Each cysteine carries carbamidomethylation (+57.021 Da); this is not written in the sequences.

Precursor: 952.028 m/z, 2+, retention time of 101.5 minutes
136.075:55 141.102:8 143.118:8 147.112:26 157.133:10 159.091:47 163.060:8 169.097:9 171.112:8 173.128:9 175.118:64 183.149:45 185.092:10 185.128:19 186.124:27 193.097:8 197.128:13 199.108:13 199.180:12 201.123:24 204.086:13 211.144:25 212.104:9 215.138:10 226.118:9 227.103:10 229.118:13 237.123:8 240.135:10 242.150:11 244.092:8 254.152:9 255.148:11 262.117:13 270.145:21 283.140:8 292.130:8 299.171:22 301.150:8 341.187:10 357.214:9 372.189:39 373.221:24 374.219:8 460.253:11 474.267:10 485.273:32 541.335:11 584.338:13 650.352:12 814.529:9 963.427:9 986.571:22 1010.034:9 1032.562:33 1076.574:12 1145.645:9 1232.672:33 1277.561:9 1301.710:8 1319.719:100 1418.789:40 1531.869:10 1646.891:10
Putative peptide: AGKDLVSSLTSGLLTIGDR (prob. 99%)
Modifications: none | Theoretical neutral mass: 1902.0422 Da | Matched intensity: 38% | Bond coverage: 9 of 18 | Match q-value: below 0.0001 | Species: Homo sapiens
Peak assignments:
1319.719	y13
175.118	y1
1418.789	y14
372.189	b4
1032.562	y10
1232.672	y12
485.273	b5
584.338	b6
460.253	y4
240.135	b3-NH3
1646.891	y16
1531.869	y15
357.214	internal KDL
1145.645	y11
1301.710	y13-H2O
301.150	internal GKD

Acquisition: The sample derives from Homo sapiens. Conditions of this sample: strain: UM-UC-3; material: cultured cells; genotype: empty vector control; health: urothelial carcinoma; medium: DMEM GlutaMAX with 10% fetal calf serum. Protein cleavage by trypsin. Acquisition: HCD on Q Exactive.